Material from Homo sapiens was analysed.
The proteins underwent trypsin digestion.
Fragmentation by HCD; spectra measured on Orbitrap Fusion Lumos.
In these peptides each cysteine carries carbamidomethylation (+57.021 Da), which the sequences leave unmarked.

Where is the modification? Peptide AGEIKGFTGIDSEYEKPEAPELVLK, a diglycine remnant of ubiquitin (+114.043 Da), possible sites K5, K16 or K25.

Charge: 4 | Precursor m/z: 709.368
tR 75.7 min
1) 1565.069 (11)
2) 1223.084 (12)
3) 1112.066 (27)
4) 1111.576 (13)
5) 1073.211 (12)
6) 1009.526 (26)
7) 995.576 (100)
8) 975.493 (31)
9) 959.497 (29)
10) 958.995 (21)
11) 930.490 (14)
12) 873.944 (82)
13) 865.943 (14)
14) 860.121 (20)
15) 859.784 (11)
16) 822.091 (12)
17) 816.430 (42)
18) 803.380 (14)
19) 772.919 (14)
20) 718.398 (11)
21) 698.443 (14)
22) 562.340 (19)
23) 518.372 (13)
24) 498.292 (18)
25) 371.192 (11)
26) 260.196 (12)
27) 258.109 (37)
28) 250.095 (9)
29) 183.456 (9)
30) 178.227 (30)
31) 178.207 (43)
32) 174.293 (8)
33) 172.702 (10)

The position is K5, as in AGEIK(+114.04)GFTGIDSEYEKPEAPELVLK. A modification at K5 accounts for y14++ at 816.430, y15++ at 873.944 and b9 at 975.493, whereas one at K16 does not. Putting the modification on K5 matches y14++ at 816.430, y15++ at 873.944 and y9 at 995.576; putting it on K25 does not.

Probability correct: 99%
Peaks accounted for:
ion	m/z
b3	258.109
y2	260.196
b4	371.192
y9++	498.292
y10++	562.340
y6	698.443
y13++	772.919
y14++	816.430
y21+++	822.091
y22+++	859.784
y22+++ M+1	860.121
y15++	873.944
y16++	930.490
y17++	958.995
y17++ M+1	959.497
b9	975.493
y9	995.576
y18++	1009.526
y20++	1111.576